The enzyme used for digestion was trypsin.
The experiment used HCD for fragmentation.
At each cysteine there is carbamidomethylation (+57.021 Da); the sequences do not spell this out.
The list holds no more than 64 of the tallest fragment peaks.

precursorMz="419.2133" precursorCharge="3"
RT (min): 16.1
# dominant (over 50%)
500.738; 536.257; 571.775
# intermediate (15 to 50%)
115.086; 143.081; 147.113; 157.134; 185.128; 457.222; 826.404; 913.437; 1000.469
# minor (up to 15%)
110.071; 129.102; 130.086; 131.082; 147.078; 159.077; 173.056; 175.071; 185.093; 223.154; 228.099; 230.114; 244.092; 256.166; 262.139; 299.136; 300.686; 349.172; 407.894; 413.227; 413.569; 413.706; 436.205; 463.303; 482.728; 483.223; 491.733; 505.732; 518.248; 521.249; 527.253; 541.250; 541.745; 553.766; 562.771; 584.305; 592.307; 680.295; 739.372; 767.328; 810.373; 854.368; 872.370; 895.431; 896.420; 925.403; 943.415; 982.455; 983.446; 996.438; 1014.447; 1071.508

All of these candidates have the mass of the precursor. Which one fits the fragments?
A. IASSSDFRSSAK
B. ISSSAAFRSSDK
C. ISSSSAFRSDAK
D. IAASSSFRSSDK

Chosen: D (IAASSSFRSSDK). How many b and y ions match? 5 for A, 7 for B, 2 for C and 17 for D.

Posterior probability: 99%
Fragment ions: {"y1": 147.113, "y2": 262.139, "y3": 349.172, "y4": 436.205, "y5": 592.307, "y6": 739.372, "y7": 826.404, "y7^2+": 413.706, "y8": 913.437, "y8^2+": 457.222, "y9": 1000.469, "y9^2+": 500.738, "y10": 1071.508, "y10^2+": 536.257, "y11^2+": 571.775, "b2": 185.128, "b3": 256.166, "y1-H2O": 129.102, "y1-NH3": 130.086, "y8-H2O": 895.431, "y9-H2O": 982.455, "y9-NH3": 983.446, "y9-H2O^2+": 491.733, "y10-H2O^2+": 527.253, "y11-H2O^2+": 562.771, "a2": 157.134, "AA-CO internal": 115.086, "AS-CO internal": 131.082, "AA internal": 143.081, "SS-CO internal": 147.078, "AS internal": 159.077, "SS internal": 175.071, "AAS internal": 230.114}